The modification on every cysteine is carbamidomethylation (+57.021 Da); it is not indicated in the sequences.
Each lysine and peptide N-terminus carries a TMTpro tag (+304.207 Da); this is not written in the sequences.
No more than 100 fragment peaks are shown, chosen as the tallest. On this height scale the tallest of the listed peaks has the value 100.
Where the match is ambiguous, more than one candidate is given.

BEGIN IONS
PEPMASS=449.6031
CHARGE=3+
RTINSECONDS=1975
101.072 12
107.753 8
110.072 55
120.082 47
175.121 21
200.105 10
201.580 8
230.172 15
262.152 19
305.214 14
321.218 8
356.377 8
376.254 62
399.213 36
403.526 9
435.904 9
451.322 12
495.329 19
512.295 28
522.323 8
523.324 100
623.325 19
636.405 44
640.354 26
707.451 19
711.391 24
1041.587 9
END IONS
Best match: AFLAQIHSR (confidence 0.99)
Molecular formula: C55[13C]7H100N16[15N]2O15
Theoretical neutral mass: 1345.7791 Da
Precursor error: +6.2 ppm
Source protein: Dystrobrevin alpha (Dtna, Q9D2N4)
Location: 672-680
Measured neutral mass: 1345.787 Da
Order not fixed by the main ion series: none
Ion assignments:
- y1+, 175.121
- y2+, 262.152
- y3+, 399.213
- y3++, 200.105
- y4+, 512.295
- y5+, 640.354
- y6+, 711.391
- b1+, 376.254
- b2+, 523.324
- b3+, 636.405
- b4+, 707.451
- y5-NH3+, 623.325
- a2+, 495.329
- Q immonium, 101.072
- H immonium, 110.072
- F immonium, 120.082
- cleaved tag, 305.214

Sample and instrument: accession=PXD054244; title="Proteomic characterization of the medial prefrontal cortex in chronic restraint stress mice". Source organism: Mus musculus. Sample conditions: material: medial prefrontal cortex. The digesting enzyme was trypsin. Instrument: Orbitrap Fusion Lumos.